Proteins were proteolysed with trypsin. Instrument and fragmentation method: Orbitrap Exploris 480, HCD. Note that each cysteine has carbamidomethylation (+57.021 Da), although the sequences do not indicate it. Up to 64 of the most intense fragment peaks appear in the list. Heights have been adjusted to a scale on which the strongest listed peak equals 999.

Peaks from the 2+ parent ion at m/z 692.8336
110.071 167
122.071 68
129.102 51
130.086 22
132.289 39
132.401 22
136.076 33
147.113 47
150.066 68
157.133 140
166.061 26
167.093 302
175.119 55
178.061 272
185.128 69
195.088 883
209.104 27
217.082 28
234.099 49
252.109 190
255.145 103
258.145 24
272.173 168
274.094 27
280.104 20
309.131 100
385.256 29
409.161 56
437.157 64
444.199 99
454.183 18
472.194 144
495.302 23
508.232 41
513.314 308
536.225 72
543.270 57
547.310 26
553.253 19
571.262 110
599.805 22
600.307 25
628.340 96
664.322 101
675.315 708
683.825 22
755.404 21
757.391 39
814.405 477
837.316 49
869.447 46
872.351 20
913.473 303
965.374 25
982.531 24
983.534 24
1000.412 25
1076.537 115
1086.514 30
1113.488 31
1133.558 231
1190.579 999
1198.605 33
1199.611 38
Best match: GHGGYVGEDQIPR
Posterior probability: 99%
Molecular formula: C59H89N19O20; Calculated mass: 1383.6531 Da; Error: -0.3 ppm; Explained intensity: 70%; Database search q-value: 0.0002
Peak assignments:
110.071 167 (imm H)
122.071 68 (?)
129.102 51 (?)
130.086 22 (?)
132.289 39 (?)
132.401 22 (?)
136.076 33 (imm Y)
147.113 47 (?)
150.066 68 (?)
157.133 140 (?)
166.061 26 (?)
167.093 302 (a2)
175.119 55 (y1)
178.061 272 (?)
185.128 69 (?)
195.088 883 (b2)
209.104 27 (?)
217.082 28 (?)
234.099 49 (b3-H2O)
252.109 190 (b3)
255.145 103 (y2-NH3)
258.145 24 (?)
272.173 168 (y2)
274.094 27 (?)
280.104 20 (?)
309.131 100 (b4)
385.256 29 (y3)
409.161 56 (?)
437.157 64 (?)
444.199 99 (a5)
454.183 18 (b5-H2O)
472.194 144 (b5)
495.302 23 (y4-H2O)
508.232 41 (?)
513.314 308 (y4)
536.225 72 (?)
543.270 57 (a6)
547.310 26 (?)
553.253 19 (b6-H2O)
571.262 110 (b6)
599.805 22 (?)
600.307 25 (?)
628.340 96 (y5)
664.322 101 (y12^2+)
675.315 708 (?)
683.825 22 (parent-H2O^2+)
755.404 21 (?)
757.391 39 (y6)
814.405 477 (y7)
837.316 49 (?)
869.447 46 (?)
872.351 20 (b9)
913.473 303 (y8)
965.374 25 (?)
982.531 24 (?)
983.534 24 (?)
1000.412 25 (b10)
1076.537 115 (y9)
1086.514 30 (?)
1113.488 31 (b11)
1133.558 231 (y10)
1190.579 999 (y11)
1198.605 33 (?)
1199.611 38 (?)